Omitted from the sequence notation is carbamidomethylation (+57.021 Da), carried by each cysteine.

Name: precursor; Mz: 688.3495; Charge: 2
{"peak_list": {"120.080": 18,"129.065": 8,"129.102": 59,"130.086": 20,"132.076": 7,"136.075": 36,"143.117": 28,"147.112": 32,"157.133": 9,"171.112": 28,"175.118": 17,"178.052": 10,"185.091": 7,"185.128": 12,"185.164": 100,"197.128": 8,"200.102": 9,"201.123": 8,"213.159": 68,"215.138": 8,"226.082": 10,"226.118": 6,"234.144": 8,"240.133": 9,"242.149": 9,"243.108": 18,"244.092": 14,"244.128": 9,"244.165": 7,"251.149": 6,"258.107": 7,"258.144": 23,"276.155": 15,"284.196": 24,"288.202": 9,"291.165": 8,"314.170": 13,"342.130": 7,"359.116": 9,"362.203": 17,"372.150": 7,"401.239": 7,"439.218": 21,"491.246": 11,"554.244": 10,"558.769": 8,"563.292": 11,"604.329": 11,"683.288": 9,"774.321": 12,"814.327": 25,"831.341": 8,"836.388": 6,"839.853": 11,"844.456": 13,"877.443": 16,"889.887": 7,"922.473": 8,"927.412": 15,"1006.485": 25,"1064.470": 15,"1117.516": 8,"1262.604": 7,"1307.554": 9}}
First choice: LGAQECLLEAGSK (secure, 99%)
Mods: only the fixed ones | Formula: C57H98N16O21S | Theoretical neutral mass: 1374.6813 Da | Share of listed intensity explained: 31% | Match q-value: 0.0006 | Observed mass: 1374.684 Da | Residues the ladder does not order: C6-L7
Peak labels:
y1-H2O 129.10
y1 147.11
a2 143.12
b2 171.11
y9 1006.49
y1-NH3 130.09
y4 362.20
y8 877.44
int LEA 314.17
y5 491.25
y6 604.33
b3 242.15
y10-H2O++ 558.77
y10-NH3 1117.52
y3 291.17
y2 234.14
y12 1262.60
int EAG 258.11

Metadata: Digestion: trypsin. MS instrument: Orbitrap Fusion Lumos | fragmentation: HCD.